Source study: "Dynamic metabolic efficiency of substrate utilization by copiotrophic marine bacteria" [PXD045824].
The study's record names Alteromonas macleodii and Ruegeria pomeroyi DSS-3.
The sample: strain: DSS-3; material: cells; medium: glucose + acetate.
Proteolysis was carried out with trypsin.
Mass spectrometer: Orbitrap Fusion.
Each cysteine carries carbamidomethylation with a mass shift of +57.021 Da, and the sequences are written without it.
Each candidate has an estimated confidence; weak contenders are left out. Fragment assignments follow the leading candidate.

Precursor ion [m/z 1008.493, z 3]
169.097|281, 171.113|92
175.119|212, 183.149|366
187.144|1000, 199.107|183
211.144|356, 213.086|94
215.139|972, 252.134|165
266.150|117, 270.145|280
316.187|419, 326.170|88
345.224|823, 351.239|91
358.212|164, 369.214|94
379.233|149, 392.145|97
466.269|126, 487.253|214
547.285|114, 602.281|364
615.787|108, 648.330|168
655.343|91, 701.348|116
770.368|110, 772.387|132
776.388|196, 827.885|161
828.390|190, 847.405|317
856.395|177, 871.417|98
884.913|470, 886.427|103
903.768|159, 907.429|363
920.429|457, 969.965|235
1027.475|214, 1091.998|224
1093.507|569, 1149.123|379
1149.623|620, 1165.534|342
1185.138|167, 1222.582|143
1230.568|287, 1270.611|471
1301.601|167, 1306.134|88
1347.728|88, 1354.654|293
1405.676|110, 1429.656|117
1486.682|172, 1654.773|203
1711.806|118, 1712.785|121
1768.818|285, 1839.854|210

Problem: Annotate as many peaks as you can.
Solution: 175.119 (y1 +R) | 345.224 (y3 +GL) | 547.285 (y5 +SD) | 648.330 (y6 +T) | 776.388 (y7 +Q) | 907.429 (y8 +M) | 1093.507 (y9 +W) | 1230.568 (y10 +H) | 615.787 (y10(2+)) | 1301.601 (y11 +A) | 1429.656 (y13 +GA) | 1486.682 (y14 +G) | 1654.773 (y16 +PA) | 827.885 (y16(2+)) | 1711.806 (y17 +G) | 856.395 (y17(2+)) | 1768.818 (y18 +G) | 884.913 (y18(2+)) | 1839.854 (y19 +A) | 920.429 (y19(2+)) | 969.965 (y20(2+) +V) | 1027.475 (y21(2+) +D) | 1091.998 (y22(2+) +E) | 1165.534 (y23(2+) +F) | 1270.611 (y25(2+) +PL) | 1354.654 (y27(2+) +PA) | 215.139 (b2 +TL) | 316.187 (b3 +T) | 466.269 (b5-H2O) | 187.144 (a2) | 169.097 (int. PA) | 171.113 (int. VA) | 183.149 (int. PL-CO) | 199.107 (int. TP) | 211.144 (int. PL) | 252.134 (int. TPA-H2O) | 266.150 (int. PAP) | 270.145 (int. TPA) | 358.212 (int. PLF) | 379.233 (int. PAPL) | 392.145 (int. FED) | 487.253 (int. PLFE) | 602.281 (int. PLFED) | 655.343 (int. PAPLFE) | 701.348 (int. PLFEDV) | 828.390 (y16(2+)+i)

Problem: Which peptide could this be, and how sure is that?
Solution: TLTPAPLFEDVAGGPAGGAAHWMQTSDGLR
How sure: high, 99%